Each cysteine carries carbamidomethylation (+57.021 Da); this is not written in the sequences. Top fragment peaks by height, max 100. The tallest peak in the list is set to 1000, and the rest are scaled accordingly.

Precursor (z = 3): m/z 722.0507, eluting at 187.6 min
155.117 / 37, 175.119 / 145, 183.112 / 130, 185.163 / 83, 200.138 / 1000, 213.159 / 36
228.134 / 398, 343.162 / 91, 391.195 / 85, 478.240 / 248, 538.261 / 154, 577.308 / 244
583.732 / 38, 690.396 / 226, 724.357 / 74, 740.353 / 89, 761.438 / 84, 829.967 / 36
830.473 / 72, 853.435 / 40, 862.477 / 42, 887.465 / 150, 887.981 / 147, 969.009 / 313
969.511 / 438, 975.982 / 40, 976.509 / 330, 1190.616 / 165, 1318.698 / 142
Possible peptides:
1. NLYDGVAIKDVNTALVMTAR: 0.50
2. NLYDGVALKDVNTALVMTAR: 0.50
Matched peaks under the best match: y1 at 175.119; internal LV-CO at 185.163; a2 at 200.138; internal LV at 213.159; b2 at 228.134; internal DGVA at 343.162; b3 at 391.195; y4 at 478.240; y5 at 577.308; y6 at 690.396; y7 at 761.438; y16^2 at 829.967; y16^2 M+1 at 830.473; y8 at 862.477; y17^2 at 887.465; y18^2 at 969.009; y18^2 M+1 at 969.511; y9 at 976.509; y11 at 1190.616; y12 at 1318.698

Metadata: The specimen is from Pseudomonas putida KT2440. The digestion used trypsin. Analysis was carried out on LTQ Orbitrap XL.